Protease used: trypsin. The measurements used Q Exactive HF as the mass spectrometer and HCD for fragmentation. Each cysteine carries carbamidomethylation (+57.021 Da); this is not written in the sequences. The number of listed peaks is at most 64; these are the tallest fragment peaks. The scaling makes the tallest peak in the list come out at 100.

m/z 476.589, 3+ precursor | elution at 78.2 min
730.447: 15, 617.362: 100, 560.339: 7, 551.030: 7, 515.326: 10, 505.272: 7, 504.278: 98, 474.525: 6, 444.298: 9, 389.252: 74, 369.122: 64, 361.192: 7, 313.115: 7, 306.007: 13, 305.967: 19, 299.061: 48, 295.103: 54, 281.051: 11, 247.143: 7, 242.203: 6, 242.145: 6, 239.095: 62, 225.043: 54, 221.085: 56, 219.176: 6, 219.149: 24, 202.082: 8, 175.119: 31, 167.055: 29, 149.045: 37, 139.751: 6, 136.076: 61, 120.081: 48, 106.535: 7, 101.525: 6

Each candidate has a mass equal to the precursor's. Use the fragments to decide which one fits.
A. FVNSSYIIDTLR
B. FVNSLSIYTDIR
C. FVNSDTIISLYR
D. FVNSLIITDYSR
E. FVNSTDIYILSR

FVNSSYIIDTLR, option A.

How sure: near certain
Matched peaks:
m/z 120.08: Imm-F
m/z 136.08: Imm-Y
m/z 175.12: y1
m/z 202.08: int NS
m/z 219.15: a2
m/z 247.14: b2
m/z 361.19: b3
m/z 389.25: y3
m/z 504.28: y4
m/z 617.36: y5
m/z 730.45: y6